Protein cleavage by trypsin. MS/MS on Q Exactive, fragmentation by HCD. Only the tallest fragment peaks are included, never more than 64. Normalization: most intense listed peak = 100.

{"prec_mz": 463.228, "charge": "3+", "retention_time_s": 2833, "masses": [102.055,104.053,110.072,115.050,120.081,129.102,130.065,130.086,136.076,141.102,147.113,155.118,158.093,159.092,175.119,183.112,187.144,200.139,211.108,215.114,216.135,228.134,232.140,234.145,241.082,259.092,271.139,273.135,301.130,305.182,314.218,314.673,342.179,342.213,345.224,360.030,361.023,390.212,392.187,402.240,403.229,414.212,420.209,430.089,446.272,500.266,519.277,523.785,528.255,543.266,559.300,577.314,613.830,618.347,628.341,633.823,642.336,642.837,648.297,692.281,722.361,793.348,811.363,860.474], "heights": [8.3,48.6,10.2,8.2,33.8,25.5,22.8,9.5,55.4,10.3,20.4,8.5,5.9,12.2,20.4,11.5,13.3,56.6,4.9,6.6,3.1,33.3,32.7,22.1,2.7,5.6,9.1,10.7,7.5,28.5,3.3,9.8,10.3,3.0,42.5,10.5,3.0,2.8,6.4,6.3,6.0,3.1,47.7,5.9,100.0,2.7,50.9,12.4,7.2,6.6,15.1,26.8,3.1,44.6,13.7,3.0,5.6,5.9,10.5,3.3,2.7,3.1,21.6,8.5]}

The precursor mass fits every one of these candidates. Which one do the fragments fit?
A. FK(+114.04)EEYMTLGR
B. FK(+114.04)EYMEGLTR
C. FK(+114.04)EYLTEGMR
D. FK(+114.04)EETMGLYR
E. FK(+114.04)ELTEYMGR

Answer: A

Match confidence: confident, 99%
Fragment assignments: 102.055 E immonium, 104.053 M immonium, 120.081 F immonium, 136.076 Y immonium, 158.093 y1-NH3+, 175.119 y1+, 215.114 y2-NH3+, 232.140 y2+, 241.082 internal EE-H2O, 259.092 internal EE, 345.224 y3+, 390.212 b2+, 446.272 y4+, 559.300 y5-H2O+, 577.314 y5+, 648.297 b4+, 722.361 y6-H2O+, 793.348 b5-H2O+, 811.363 b5+